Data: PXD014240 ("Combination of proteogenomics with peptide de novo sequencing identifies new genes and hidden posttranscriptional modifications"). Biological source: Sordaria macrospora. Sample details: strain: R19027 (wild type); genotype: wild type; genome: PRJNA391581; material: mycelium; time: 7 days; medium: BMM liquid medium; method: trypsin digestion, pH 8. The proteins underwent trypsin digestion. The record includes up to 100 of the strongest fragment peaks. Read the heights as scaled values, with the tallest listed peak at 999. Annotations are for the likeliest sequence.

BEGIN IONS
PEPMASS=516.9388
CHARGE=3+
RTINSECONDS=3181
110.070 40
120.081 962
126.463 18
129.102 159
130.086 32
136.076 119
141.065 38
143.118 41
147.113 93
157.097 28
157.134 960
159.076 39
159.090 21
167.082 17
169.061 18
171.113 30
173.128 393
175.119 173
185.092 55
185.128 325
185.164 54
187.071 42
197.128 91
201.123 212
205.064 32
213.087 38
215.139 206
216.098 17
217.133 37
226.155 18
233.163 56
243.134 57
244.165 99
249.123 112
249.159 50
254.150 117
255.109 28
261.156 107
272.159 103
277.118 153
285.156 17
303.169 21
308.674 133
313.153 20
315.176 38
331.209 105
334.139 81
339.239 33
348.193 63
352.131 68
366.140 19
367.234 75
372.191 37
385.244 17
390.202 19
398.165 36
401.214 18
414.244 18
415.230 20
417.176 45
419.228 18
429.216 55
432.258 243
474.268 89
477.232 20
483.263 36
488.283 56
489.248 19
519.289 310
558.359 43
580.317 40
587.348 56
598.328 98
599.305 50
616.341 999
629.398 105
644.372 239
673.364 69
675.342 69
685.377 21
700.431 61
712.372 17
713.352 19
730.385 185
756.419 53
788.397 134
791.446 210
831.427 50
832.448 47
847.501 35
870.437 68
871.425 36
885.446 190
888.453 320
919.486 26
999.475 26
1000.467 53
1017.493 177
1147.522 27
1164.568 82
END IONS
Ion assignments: {"y1 +R": 175.119, "y3 +GV": 331.209, "y4 +T": 432.258, "y5 +S": 519.289, "y6 +P": 616.341, "y6 2+": 308.674, "y7 +N": 730.385, "y8 +T": 831.427, "y9 +G": 888.453, "y10 +E": 1017.493, "y11 +F": 1164.568, "b2 +AI": 185.128, "b3 +S": 272.159, "b4 +L": 385.244, "y4-H2O": 414.244, "y4-NH3": 415.230, "y6-H2O": 598.328, "y7-H2O": 712.372, "y7-NH3": 713.352, "y9-H2O": 870.437, "y9-NH3": 871.425, "y10-H2O": 999.475, "y10-NH3": 1000.467, "b3-H2O": 254.150, "b4-H2O": 367.234, "a2": 157.134, "a3": 244.165, "internal-GV-CO": 129.102, "internal-GT-H2O": 141.065, "internal-GV": 157.097, "internal-GT": 159.076, "internal-PS-H2O": 167.082, "internal-EG-H2O": 169.061, "internal-IS-CO": 173.128, "internal-PS": 185.092, "internal-EG": 187.071, "internal-IS": 201.123, "internal-TN": 216.098, "internal-FE-CO": 249.123, "internal-FE": 277.118, "internal-TNP": 313.153, "internal-FEG": 334.139, "internal-SLF": 348.193, "internal-LFE-H2O": 372.191, "internal-LFE": 390.202, "internal-SLFE": 477.232, "Imm-F": 120.081}
First choice: AISLFEGTNPSTGVR - very high
PTMs: none
Molecular formula: C67H109N19O23
Share of listed intensity explained: 69%
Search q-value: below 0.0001
Protein: Selenoprotein O (SMACR_02439, A0A8S8ZS85)
Order taken from the database: A1-I2, G13-V14